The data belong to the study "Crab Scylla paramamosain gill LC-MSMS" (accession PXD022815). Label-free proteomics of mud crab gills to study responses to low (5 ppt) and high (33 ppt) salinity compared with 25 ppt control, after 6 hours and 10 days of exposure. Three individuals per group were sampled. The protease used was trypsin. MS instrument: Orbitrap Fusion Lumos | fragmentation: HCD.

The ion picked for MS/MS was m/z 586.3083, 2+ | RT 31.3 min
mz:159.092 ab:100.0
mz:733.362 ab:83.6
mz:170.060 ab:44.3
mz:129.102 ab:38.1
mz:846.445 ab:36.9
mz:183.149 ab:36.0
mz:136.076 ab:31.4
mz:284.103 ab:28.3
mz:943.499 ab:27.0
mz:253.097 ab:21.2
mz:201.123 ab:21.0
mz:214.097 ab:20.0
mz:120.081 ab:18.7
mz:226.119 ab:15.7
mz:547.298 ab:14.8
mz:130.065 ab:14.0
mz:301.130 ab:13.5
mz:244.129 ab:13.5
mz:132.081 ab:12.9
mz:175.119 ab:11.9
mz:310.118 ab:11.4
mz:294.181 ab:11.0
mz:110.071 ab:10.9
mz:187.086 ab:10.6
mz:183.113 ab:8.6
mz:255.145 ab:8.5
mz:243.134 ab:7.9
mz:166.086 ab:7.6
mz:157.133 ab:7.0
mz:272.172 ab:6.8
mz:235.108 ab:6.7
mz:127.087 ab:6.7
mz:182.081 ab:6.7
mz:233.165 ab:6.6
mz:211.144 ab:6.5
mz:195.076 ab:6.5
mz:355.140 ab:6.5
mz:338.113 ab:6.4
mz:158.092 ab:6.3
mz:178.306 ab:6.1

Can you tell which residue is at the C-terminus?
Arginine (R).

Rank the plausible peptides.
EVPIGEFQPR 99%

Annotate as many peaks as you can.
y6 at 733.36, y7 at 846.45, y8 at 943.50, a2 at 201.12, F immonium at 120.08, y4 at 547.30, y1 at 175.12, y2-NH3 at 255.15, y2 at 272.17, y1-NH3 at 158.09

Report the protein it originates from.
Epidermal cell surface receptor (O3P69_006595, A0AAW0U3A4), residues 332 to 341.

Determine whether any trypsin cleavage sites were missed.
It has none.